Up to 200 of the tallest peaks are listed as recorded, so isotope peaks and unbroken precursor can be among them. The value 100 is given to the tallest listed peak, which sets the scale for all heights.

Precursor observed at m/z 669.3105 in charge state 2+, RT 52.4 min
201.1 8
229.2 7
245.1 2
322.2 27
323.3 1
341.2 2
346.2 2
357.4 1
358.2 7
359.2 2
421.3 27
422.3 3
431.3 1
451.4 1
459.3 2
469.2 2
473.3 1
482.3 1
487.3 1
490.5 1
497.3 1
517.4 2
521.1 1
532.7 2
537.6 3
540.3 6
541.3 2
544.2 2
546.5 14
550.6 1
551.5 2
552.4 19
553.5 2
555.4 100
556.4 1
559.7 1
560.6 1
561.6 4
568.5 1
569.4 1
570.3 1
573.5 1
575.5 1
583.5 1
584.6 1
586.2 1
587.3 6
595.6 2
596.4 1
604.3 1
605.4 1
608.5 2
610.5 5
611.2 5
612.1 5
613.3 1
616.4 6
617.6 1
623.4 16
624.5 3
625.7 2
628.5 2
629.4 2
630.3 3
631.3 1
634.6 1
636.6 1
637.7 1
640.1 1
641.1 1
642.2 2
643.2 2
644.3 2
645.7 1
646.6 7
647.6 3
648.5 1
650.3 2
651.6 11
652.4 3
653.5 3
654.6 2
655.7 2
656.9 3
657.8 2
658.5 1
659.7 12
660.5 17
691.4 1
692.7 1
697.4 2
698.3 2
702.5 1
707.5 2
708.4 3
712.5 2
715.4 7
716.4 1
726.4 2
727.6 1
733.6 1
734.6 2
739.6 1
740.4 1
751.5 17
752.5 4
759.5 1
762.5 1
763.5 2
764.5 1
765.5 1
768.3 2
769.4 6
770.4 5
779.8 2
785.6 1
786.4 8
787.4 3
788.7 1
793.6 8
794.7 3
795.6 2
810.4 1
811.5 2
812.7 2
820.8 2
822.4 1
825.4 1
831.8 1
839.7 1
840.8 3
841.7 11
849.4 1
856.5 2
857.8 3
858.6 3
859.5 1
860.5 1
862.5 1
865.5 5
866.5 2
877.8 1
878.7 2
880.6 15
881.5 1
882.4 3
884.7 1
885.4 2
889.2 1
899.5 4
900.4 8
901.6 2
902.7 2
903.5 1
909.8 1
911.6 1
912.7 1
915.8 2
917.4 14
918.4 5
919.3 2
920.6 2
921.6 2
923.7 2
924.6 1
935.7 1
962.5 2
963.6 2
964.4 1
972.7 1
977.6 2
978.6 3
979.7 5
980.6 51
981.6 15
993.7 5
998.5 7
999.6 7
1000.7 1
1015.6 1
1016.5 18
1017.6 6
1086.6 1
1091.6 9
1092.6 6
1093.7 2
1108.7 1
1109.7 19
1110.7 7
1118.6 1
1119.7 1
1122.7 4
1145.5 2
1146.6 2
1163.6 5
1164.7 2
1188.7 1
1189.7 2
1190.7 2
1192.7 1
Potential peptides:
1) DIEN[Deamidated]NQAMVFR, 0.70
2) DIENN[Deamidated]QAMVFR, 0.30
Annotated peaks, assuming the first:
ion	m/z
a2+	201.1
b2+	229.2
y2+	322.2
b3+	358.2
b3+ M+1	359.2
y3+	421.3
y3+ M+1	422.3
y9-H2O++	546.5
y4+	552.4
y4+ M+1	553.5
y9++	555.4
b5+	587.3
y5+	623.4
y5+ M+1	624.5
p-H2O++	660.5
b6-H2O+	697.4
b6+	715.4
b6+ M+1	716.4
y6+	751.5
y6+ M+1	752.5
b7-H2O+	768.3
b7-NH3+	769.4
b7+	786.4
b7+ M+1	787.4
y7+	865.5
y7+ M+1	866.5
b8-H2O+	899.5
b8-NH3+	900.4
b8-NH3+ M+1	901.6
b8+	917.4
b8+ M+1	918.4
y8-H2O+	962.5
y8-NH3+	963.6
y8-NH3+ M+1	964.4
y8+	980.6
y8+ M+1	981.6
b9-H2O+	998.5
b9-NH3+	999.6
b9-NH3+ M+1	1000.7
b9+	1016.5
b9+ M+1	1017.6
y9-H2O+	1091.6
y9+	1109.7
y9+ M+1	1110.7
b10-NH3+	1146.6
b10+	1163.6
b10+ M+1	1164.7

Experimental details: Organism: Clostridioides difficile 630. The sample: strain: 630Δerm; material: cells; extract: cytosolic protein fraction; medium: brain heart infusion (BHI) complex medium; time: late exponential phase; internal standard: 15N-labelled cells grown on 15N-CDCM. The enzyme used for digestion was trypsin. Fragmentation was carried out by CID, with LTQ Orbitrap Velos as the instrument. Expect fragment mass errors of up to 0.5 m/z.